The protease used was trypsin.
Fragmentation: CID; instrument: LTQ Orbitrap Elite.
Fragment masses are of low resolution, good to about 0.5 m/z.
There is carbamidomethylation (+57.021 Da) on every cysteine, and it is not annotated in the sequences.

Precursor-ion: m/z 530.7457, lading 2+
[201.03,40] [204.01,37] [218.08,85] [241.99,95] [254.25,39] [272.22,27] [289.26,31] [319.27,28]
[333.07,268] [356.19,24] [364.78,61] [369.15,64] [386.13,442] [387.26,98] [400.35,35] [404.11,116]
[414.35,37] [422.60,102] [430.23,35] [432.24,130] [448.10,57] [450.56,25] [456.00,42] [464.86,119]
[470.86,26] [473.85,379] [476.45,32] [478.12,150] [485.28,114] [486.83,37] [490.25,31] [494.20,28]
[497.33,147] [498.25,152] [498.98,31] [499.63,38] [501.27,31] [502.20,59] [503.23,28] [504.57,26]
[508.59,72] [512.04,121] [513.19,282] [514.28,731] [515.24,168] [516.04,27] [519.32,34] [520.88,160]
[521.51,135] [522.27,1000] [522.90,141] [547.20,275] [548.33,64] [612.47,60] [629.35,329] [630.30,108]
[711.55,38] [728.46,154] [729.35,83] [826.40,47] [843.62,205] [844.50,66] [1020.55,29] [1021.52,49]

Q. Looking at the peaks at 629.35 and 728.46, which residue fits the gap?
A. It works out to 99.11, which fits valine (V) (residue mass 99.07).

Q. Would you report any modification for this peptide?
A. No, none to report.

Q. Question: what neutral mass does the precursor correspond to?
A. Mass (neutral) 1059.477 Da, computed as (m/z − 1.00728) × 2.

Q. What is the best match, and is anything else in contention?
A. GCDVDKPRN, very high

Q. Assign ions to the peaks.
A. 289.26 (y(2)) | 386.13 (y(3)) | 514.28 (y(4)) | 629.35 (y(5)) | 728.46 (y(6)) | 364.78 (y(6)²⁺) | 843.62 (y(7)) | 502.20 (y(8)²⁺) | 218.08 (b(2)) | 333.07 (b(3)) | 432.24 (b(4)) | 547.20 (b(5)) | 464.86 (b(8)²⁺) | 272.22 (y(2)-NH3) | 369.15 (y(3)-NH3) | 497.33 (y(4)-NH3) | 826.40 (y(7)-NH3) | 387.26 (y(3) iso1) | 515.24 (y(4) iso1) | 548.33 (b(5) iso1) | 630.30 (y(5) iso1) | 729.35 (y(6) iso1) | 844.50 (y(7) iso1)

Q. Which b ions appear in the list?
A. b2, b3, b4, b5 and b8.